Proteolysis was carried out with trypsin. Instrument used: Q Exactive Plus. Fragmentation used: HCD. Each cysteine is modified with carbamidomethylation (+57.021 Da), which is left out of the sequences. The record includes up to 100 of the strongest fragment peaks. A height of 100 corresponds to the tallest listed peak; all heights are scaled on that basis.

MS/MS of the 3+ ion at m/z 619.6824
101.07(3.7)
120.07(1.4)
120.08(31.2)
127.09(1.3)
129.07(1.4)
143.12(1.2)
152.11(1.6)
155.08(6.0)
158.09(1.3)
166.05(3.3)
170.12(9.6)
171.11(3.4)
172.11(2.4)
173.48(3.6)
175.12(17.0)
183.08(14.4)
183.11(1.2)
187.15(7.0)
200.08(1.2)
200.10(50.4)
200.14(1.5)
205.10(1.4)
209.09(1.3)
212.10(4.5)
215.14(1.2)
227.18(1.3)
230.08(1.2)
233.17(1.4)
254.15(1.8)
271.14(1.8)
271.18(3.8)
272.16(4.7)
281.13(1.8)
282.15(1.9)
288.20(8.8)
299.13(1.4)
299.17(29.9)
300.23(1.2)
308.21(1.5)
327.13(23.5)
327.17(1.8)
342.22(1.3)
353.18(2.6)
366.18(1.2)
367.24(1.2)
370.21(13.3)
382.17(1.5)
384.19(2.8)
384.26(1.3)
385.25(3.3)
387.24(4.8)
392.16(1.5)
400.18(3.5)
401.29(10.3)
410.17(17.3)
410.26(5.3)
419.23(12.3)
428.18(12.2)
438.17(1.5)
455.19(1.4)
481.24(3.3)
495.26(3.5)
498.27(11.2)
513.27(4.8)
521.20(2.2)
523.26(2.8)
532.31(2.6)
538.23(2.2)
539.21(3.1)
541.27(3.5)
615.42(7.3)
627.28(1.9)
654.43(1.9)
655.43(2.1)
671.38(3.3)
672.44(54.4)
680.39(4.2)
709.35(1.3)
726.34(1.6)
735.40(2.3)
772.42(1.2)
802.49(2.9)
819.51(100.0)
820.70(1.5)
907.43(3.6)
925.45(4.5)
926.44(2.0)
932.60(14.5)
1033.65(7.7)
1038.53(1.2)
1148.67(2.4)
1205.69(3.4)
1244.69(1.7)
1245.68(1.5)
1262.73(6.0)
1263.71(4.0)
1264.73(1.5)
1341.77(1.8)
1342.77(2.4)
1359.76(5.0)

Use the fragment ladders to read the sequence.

The neutral mass of the precursor (m/z 619.6824, 3+) is 1856.025 Da.

y ions in order from the C-terminus, measured from water plus a proton (19.018):
y1 175.12: +156.10 = R
y2 288.20: +113.08 = L/I
y3 401.29: +113.09 = L/I
y? 615.42: +214.13 = a gap consistent with L/I + T
y? 672.44: +57.02 = G
y? 819.51: +147.07 = F
y? 932.60: +113.09 = L/I
y? 1033.65: +101.05 = T
y? 1148.67: +115.02 = D
y? 1205.69: +57.02 = G
y? 1262.73: +57.04 = G
Step from the last y ion to MH+: 594.30 = residues left unassigned

Start at 1.007 (a proton) and follow the b series from the N-terminus:
b2 200.10: +199.09 = a gap consistent with A + Q
b3 299.17: +99.07 = V
b4 370.21: +71.04 = A
b5 498.27: +128.06 = Q
b? 925.45: +427.18 = residues left unassigned
b? 1038.53: +113.08 = L/I

b 498.27 plus y 1262.73 differs from the neutral mass plus two protons by 97.04 = P

From these steps alone: [199.09]VAQPGGDTLFG[214.13]LLR. Any L could be I.

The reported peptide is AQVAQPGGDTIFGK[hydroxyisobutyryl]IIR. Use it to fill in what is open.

- AQ: calculated 199.096, observed 199.09
- K[hydroxyisobutyryl]: calculated 214.132, observed 214.13
Total: 1856.016 Da calculated, 1856.025 Da from the precursor.

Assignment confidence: 90%
Explained peaks:
y6 819.51
y5 672.44
b2 200.10
imm. F 120.08
b3 299.17
int PGGD 327.13
y1 175.12
y7 932.60
b2-NH3 183.08
b4 370.21
int FGK[hydroxyisobutyryl] 419.23
int PGGDT 428.18
b5 498.27
y3 401.29
y2 288.20
y8 1033.65
y4 615.42
int TI-CO 187.15
int PG 155.08
y11 1262.73
y6²⁺ 410.26
y12 1359.76
int GK[hydroxyisobutyryl] 272.16
b10 925.45
int PGG 212.10
y12²⁺ 680.39
a3 271.18
imm. Q 101.07
b10-H2O 907.43
int PGGDTI 541.27
y10 1205.69
int VA 171.11
int GK[hydroxyisobutyryl]I 385.25
y12-H2O²⁺ 671.38
b5-NH3 481.24
y6-NH3 802.49
b4-NH3 353.18
int IFGK[hydroxyisobutyryl] 532.31
y9 1148.67
y12-H2O M+1 1342.77
a2 172.11
y13-H2O²⁺ 735.40
b3-NH3 282.15
y12-H2O 1341.77
y11-H2O 1244.69
y4²⁺ 308.21
y11-NH3 1245.68
int FG 205.10
int PG-CO 127.09
int II 227.18
a4 342.22
y1-NH3 158.09
y3-NH3 384.26
b11 1038.53
int TI 215.14
int GGD 230.08
int VA-CO 143.12